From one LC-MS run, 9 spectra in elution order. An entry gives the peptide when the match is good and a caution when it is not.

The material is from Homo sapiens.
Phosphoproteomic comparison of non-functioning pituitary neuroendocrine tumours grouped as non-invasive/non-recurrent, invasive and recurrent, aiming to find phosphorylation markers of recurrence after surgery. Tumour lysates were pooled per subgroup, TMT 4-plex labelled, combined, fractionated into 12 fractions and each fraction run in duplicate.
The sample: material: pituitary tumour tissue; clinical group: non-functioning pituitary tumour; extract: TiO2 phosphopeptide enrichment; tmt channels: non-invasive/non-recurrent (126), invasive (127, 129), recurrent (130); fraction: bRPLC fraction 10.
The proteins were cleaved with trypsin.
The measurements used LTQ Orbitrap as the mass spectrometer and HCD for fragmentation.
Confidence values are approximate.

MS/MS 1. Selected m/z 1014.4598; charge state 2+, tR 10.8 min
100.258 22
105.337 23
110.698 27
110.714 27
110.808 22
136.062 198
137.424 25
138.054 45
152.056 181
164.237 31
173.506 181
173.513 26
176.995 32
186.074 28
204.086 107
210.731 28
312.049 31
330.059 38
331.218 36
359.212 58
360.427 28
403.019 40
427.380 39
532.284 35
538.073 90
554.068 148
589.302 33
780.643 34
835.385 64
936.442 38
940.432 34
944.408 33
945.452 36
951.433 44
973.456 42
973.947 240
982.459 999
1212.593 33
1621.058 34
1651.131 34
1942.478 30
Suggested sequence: [+229.1629]-ETENNQM[+15.9949]TSESGATAGR
Match confidence: probable
Error: -0.7 ppm
Matched intensity: 40%
Bond coverage: 6 of 16
Observed mass: 2026.905 Da
Ion assignments:
  982.459 prec-CH4SO²⁺
  835.385 y9
  359.212 b1
  936.442 y10
  945.452 b6
  331.218 a1
  532.284 y6
  589.302 b3

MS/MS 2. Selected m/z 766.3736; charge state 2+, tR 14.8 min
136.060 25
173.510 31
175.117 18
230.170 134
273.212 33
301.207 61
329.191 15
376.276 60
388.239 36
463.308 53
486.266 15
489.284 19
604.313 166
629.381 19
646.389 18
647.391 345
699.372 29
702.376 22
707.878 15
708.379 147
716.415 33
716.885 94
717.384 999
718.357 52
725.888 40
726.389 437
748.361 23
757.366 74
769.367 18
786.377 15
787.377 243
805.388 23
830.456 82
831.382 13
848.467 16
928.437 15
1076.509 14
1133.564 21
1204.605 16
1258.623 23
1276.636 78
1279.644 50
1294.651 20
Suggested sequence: [+229.1629]-ASTDNS[+79.9663]PSSK[+229.1629]
Match confidence: probable
Error: -0.4 ppm
Matched intensity: 67%
Bond coverage: 8 of 9
Observed mass: 1530.733 Da
Ion assignments:
  717.384 prec-H3PO4²⁺
  647.391 y4
  787.377 b6-H3PO4
  604.313 b4
  230.170 intact tag
  830.456 y6-H3PO4
  757.366 prec-H2O²⁺
  301.207 b1
  376.276 y1
  463.308 y2
  718.357 b5
  388.239 b2
  716.415 y5-H3PO4
  273.212 a1
  1133.564 y9-H3PO4
  489.284 b3
  629.381 y4-H2O
  928.437 y6

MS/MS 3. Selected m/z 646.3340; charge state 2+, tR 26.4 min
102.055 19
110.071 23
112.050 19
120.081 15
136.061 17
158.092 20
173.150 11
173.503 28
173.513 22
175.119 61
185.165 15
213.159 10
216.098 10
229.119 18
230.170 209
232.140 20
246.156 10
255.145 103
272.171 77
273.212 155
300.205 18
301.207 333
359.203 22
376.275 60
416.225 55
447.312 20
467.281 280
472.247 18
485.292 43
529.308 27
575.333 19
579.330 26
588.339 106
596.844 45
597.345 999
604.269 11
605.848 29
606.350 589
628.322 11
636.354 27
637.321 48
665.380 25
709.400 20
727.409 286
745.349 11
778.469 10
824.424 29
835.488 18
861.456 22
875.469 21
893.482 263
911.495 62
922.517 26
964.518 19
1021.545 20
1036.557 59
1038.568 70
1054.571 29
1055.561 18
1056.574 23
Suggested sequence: [+229.1629]-APS[+79.9663]PTLGSPR
Match confidence: secure
Error: -0.1 ppm
Matched intensity: 64%
Bond coverage: 7 of 9
Observed mass: 1290.653 Da
Ion assignments:
  597.345 prec-H3PO4²⁺
  301.207 b1
  727.409 y7
  467.281 b3-H3PO4
  893.482 y9-H3PO4
  230.170 intact tag
  273.212 a1
  255.145 y2-NH3
  272.171 y2
  175.119 y1
  416.225 y4
  529.308 y5
  922.517 b8-H3PO4
  665.380 b5-H3PO4
  359.203 y3
  158.092 y1-NH3
  709.400 y7-H2O
  835.488 b7-H3PO4
  745.349 b5-H2O
  778.469 b6-H3PO4

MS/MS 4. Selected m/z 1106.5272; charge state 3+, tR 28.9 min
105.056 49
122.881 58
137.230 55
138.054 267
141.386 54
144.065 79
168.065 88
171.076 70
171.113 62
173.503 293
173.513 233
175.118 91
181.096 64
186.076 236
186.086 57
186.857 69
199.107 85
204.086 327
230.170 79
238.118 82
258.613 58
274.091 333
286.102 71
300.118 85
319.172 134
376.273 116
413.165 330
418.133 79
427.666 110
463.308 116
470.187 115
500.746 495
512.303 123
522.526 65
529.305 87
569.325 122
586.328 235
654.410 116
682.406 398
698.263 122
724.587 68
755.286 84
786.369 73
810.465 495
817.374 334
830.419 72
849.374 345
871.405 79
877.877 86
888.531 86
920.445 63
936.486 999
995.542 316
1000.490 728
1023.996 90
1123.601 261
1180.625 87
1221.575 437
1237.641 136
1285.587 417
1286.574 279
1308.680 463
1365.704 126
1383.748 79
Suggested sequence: [+229.1629]-GPQGLQGQQGGAGPT[+79.9663]GPPGEPGDPGPMGPIGSR
Match confidence: probable
Error: +3.0 ppm
Matched intensity: 28%
Bond coverage: 14 of 32
Observed mass: 3316.560 Da
Ion assignments:
  810.465 b6
  1308.680 b12
  682.406 b5
  995.542 b8
  1123.601 b9
  586.328 y6
  1237.641 b11
  319.172 y3
  1365.704 b13
  512.303 b3
  569.325 b4
  654.410 a5
  175.118 y1
  1180.625 b10
  529.305 y5
  230.170 intact tag
  186.086 internal GGA

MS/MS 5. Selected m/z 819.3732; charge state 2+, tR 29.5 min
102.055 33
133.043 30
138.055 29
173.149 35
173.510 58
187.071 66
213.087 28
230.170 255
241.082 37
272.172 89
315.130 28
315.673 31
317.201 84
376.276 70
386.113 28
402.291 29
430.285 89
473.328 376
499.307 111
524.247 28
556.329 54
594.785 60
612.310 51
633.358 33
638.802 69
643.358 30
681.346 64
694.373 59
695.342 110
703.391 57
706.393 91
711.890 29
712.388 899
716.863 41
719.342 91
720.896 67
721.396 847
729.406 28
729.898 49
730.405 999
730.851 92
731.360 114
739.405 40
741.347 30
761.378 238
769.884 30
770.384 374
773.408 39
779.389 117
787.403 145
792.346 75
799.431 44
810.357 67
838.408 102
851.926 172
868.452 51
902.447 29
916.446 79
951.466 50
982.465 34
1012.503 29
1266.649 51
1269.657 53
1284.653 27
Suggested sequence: [+229.1629]-SLS[+79.9663]GSS[+79.9663]PC[+57.0215]PK[+229.1629]
Match confidence: probable
Error: -1.2 ppm
Matched intensity: 35%
Bond coverage: 6 of 9
Observed mass: 1636.732 Da
Ion assignments:
  730.405 y4
  473.328 y2
  770.384 prec-H3PO4²⁺
  230.170 intact tag
  499.307 b3-H3PO4
  430.285 b2
  317.201 b1
  376.276 y1
  556.329 b4-H3PO4
  799.431 y5-H3PO4
  633.358 y3
  133.043 imm C(cam)
  643.358 b5-H3PO4
  402.291 a2

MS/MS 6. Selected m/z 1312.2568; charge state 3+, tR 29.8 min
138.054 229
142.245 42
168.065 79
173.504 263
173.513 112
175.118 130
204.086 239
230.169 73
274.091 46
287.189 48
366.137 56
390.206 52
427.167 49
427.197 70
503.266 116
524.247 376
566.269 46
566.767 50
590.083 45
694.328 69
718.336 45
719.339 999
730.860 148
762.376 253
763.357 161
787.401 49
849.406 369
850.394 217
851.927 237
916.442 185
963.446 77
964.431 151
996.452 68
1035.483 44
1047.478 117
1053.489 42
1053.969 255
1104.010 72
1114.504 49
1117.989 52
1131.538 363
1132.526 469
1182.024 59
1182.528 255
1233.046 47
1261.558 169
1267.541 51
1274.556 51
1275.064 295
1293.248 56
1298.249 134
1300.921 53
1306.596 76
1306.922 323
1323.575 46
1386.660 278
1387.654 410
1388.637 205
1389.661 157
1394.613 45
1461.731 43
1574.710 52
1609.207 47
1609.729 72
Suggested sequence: [+229.1629]-GSETDGRDQTIALEEC[+57.0215]NQEGEPGTPANSPSSTSQR
Match confidence: probable
Error: -6.0 ppm
Matched intensity: 58%
Bond coverage: 20 of 34
Observed mass: 3933.749 Da
Ion assignments:
  719.339 b5
  1387.654 y14 M+1
  524.247 b8²⁺
  849.406 y8
  1131.538 y11
  1306.922 prec-NH3³⁺ M+1
  1275.064 b21²⁺
  1386.660 y14
  762.376 y7
  851.927 b14²⁺
  916.442 b15²⁺
  1389.661 b11
  730.860 b12²⁺
  175.118 y1
  1047.478 b8
  503.266 b3
  963.446 y9
  1306.596 prec-NH3³⁺
  230.169 intact tag
  996.452 b16²⁺
  1182.024 b19²⁺
  390.206 y3
  566.767 y11²⁺ M+1
  1114.504 y11-NH3
  787.401 b13²⁺
  287.189 b1
  566.269 y11²⁺
  1323.575 b22²⁺
  1053.489 b17²⁺

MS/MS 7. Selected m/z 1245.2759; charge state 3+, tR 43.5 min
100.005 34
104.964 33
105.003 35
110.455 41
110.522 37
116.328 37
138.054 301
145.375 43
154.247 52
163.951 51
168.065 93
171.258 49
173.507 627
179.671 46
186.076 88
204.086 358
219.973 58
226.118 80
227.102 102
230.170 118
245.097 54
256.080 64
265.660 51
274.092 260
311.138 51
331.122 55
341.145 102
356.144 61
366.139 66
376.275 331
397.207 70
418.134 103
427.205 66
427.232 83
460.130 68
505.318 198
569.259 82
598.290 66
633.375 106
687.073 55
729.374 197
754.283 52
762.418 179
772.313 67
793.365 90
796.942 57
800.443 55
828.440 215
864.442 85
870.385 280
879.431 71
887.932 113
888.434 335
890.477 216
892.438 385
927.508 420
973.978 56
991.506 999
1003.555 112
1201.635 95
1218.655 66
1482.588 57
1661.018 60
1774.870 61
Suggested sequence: [+229.1629]-SSM[+15.9949]QNVVPIGEGDSVDVPQDSESQLQEQEK[+229.1629]
Match confidence: probable
Error: +0.5 ppm
Matched intensity: 51%
Bond coverage: 12 of 29
Observed mass: 3732.806 Da
Ion assignments:
  991.506 b7
  927.508 b7-CH4SO
  892.438 b6
  376.275 y1
  890.477 y5
  828.440 b6-CH4SO
  505.318 y2
  729.374 b5-CH4SO
  762.418 y4
  230.170 intact tag
  887.932 y13²⁺
  1003.555 y6
  633.375 y3
  341.145 internal PQD
  1201.635 b9
  793.365 b5
  864.442 a6
  569.259 internal PIGEGD
  879.431 y13-NH3²⁺
  397.207 internal PIGE
  1218.655 y8
  1774.870 y13
  331.122 internal QDS

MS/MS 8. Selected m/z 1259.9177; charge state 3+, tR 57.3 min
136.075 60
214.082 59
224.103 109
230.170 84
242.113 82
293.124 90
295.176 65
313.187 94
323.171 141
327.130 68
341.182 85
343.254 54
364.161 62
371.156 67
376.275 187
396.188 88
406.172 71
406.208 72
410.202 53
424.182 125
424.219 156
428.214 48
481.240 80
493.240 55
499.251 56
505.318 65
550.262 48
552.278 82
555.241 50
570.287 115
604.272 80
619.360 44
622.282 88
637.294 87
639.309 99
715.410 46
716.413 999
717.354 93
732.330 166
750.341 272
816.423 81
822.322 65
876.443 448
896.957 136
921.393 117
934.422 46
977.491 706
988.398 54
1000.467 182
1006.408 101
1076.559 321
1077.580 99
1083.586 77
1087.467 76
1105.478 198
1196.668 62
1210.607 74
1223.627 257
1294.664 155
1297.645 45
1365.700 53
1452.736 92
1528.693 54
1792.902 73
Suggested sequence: [+229.1629]-IPQDSIAEIYNQC[+57.0215]EEQGM[+15.9949]ESPLPAEDDNAIR
Match confidence: uncertain
Observed mass: 3776.731 Da
Ion assignments:
  1000.467 y9
  230.170 intact tag
  1083.586 b8
  1210.607 y11
  1196.668 b9
  136.075 imm Y
  343.254 b1
  1297.645 y12

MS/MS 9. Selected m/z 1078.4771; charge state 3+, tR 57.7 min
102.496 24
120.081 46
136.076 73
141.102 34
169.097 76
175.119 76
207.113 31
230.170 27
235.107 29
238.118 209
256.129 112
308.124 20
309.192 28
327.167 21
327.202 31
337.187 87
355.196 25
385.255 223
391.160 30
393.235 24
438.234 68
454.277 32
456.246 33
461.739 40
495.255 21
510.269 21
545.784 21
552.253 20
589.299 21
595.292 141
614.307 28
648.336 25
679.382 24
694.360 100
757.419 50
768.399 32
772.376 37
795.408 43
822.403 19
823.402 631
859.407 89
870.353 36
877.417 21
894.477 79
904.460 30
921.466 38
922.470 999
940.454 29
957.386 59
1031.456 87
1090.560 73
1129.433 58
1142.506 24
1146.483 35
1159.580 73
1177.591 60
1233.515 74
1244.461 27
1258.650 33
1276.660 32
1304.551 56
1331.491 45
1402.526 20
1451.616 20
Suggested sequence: [+229.1629]-YSDVEVPASVTGYSFASDGDSGTC[+57.0215]S[+79.9663]PLR
Match confidence: secure
Error: -0.5 ppm
Matched intensity: 86%
Bond coverage: 17 of 27
Observed mass: 3232.409 Da
Ion assignments:
  922.470 b6
  823.402 b5
  385.255 y3
  238.118 internal PAS-H2O
  595.292 b3
  256.129 internal PAS
  694.360 b4
  859.407 y8-H3PO4
  1031.456 y10-H3PO4
  894.477 a6
  169.097 internal PA
  175.119 y1
  1233.515 y12-H3PO4
  136.076 imm Y
  1090.560 b8
  1159.580 b9-H2O
  1177.591 b9
  957.386 y8
  1129.433 y10
  1304.551 y13-H3PO4
  120.081 imm F
  1331.491 y12
  795.408 a5
  772.376 y7-H3PO4
  870.353 y7
  1146.483 y11-H3PO4
  141.102 internal PA-CO
  1258.650 b10-H2O
  456.246 internal PASVT
  454.277 y4-H3PO4
  1276.660 b10
  207.113 internal SF-CO
  904.460 b6-H2O
  235.107 internal SF
  614.307 y5-H3PO4
  230.170 intact tag
  1244.461 y11
  355.196 internal VPAS
  393.235 b1
  552.253 y4
  1402.526 y13
  308.124 internal GYS
  1451.616 y14-H3PO4